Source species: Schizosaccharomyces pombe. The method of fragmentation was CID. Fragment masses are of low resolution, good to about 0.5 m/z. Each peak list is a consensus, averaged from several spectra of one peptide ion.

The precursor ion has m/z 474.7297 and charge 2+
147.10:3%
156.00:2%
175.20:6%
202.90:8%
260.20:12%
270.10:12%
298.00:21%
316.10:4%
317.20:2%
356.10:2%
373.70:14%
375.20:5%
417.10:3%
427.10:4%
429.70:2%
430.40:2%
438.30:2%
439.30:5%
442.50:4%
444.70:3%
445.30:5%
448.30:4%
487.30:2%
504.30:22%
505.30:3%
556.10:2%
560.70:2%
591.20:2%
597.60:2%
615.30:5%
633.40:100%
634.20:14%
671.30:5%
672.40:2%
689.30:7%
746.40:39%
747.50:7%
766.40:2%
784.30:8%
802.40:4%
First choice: DSIEEDIK (confident, 99%)
Explained intensity: 78%
Protein: Cell division cycle protein 48 (cdc48, Q9P3A7)
Protein positions: 720-727
Assigned peaks:
* 147.10 = y1
* 175.20 = a2
* 260.20 = y2
* 298.00 = b3-H2O
* 316.10 = b3
* 373.70 = y6++
* 375.20 = y3
* 427.10 = b4-H2O
* 445.30 = b4
* 487.30 = y4-NH3
* 504.30 = y4
* 505.30 = y4 iso1
* 615.30 = y5-H2O
* 633.40 = y5
* 671.30 = b6-H2O
* 672.40 = b6-H2O iso1
* 689.30 = b6
* 746.40 = y6
* 747.50 = y6 iso1
* 784.30 = b7-H2O
* 802.40 = b7